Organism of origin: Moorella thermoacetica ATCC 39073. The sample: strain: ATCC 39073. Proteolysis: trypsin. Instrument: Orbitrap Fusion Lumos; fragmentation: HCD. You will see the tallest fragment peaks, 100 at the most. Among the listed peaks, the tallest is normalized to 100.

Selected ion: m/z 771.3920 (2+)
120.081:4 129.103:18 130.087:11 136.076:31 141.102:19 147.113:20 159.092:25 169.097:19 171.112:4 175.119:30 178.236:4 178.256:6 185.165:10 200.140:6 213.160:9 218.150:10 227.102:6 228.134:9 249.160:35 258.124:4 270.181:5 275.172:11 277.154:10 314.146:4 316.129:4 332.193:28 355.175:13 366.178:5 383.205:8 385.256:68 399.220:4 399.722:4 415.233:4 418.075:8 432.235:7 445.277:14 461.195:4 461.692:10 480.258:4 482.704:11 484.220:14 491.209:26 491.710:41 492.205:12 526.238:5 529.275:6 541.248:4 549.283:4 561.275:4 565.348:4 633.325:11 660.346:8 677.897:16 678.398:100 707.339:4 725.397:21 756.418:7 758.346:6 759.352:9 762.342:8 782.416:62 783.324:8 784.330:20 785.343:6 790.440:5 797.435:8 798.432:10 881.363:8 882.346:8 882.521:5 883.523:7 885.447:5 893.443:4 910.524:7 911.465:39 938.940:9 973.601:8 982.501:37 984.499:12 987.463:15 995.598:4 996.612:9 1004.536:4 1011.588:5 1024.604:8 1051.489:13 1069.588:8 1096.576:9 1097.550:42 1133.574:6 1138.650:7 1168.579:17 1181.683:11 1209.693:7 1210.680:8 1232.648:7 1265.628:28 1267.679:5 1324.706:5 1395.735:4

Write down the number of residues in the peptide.
13 residues long.

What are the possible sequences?
#1 YIPAWEGPQDPLR (prob. 99%)

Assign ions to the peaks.
imm. Y 136.076 | imm. W 159.092 | y1 175.119 | a2 249.160 | b2 277.154 | int PAW 355.175 | y7-NH3(2+) 383.205 | y3 385.256 | int PAWE 484.220 | y9(2+) 549.283 | y11(2+) 633.325 | y6 725.397 | y7 782.416 | y8-H2O 893.443 | y8 911.465 | y9 1097.550 | y10 1168.579 | y11 1265.628